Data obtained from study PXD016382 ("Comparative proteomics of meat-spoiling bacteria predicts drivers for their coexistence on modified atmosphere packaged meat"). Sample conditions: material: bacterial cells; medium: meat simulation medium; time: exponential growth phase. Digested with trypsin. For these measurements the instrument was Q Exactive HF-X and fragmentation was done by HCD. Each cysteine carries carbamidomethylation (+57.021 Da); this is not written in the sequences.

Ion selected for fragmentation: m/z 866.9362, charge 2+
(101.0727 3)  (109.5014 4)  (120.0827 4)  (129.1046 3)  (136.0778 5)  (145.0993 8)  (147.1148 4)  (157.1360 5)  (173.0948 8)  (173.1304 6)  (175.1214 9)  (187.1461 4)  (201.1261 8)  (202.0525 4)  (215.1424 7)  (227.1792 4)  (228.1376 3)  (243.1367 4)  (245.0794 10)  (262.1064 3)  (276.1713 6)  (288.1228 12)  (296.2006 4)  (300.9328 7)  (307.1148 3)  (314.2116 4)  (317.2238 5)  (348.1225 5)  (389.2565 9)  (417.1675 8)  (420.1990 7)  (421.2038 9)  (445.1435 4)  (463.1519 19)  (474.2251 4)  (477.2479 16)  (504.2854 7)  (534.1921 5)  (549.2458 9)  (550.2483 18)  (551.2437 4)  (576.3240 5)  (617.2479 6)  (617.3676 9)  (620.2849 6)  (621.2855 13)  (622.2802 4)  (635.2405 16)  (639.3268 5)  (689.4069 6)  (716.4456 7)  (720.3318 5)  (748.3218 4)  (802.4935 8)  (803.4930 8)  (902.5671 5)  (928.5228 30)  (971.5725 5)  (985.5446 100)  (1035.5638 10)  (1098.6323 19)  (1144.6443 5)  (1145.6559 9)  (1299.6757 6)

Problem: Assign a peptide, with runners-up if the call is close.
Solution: TADEW[+31.9898]IGPDVLDLTR, 90%

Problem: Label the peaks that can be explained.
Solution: a2 (145.0993) | b2 (173.0948) | y1 (175.1214) | internal-LT-CO (187.1461) | internal-LT (215.1424) | internal-DE (245.0794) | y2 (276.1713) | b3 (288.1228) | internal-EW[+31.9898] (348.1225) | y3 (389.2565) | b4 (417.1675) | internal-DEW[+31.9898]-H2O (445.1435) | internal-DEW[+31.9898] (463.1519) | y4 (504.2854) | internal-ADEW[+31.9898] (534.1921) | y5 (617.3676) | b5 (635.2405) | y6 (716.4456) | a6 (720.3318) | b6 (748.3218) | y8 (928.5228) | y9 (985.5446) | y10 (1098.6323) | y11-NH3 (1299.6757)

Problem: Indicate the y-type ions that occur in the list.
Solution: y1, y2, y3, y4, y5, y6, y8, y9 and y10.

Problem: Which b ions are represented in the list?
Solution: b2, b3, b4, b5 and b6.

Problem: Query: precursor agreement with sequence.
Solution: That is an error of +15.2 ppm, since the calculated m/z is 866.9230.